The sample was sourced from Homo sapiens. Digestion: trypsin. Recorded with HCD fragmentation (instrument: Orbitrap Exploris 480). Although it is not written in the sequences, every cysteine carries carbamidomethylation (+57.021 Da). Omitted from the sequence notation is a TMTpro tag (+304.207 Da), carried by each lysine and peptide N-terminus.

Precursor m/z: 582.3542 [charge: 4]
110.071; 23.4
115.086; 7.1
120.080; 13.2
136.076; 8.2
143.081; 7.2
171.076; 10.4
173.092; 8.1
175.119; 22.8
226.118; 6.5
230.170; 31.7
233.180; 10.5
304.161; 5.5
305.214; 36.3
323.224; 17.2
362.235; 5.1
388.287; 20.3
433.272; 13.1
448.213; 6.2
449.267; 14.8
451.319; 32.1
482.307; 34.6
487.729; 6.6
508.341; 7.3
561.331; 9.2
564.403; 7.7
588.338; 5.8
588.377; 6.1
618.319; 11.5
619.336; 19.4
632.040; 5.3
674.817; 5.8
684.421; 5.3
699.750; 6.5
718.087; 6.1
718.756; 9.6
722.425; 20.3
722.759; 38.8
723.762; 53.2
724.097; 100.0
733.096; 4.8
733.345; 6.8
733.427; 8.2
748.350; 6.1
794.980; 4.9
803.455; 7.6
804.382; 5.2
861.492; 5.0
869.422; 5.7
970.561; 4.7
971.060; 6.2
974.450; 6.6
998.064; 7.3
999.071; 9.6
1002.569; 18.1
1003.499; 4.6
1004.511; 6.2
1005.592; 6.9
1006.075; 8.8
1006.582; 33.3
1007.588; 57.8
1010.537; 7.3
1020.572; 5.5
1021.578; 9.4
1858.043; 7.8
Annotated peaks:
cleaved tag 305.21
y1 451.32
b1 433.27
b2 561.33
y2 564.40
b4 803.46
b9(3+) 588.34
y6(2+) 684.42
Proposed peptides:
* QQLERQNKELK [highly likely]
Modifications: only the fixed ones
Precursor error: -3.1 ppm
Cleavages seen: 6 of 10
Order taken from the database: L3-E4, Q6-E9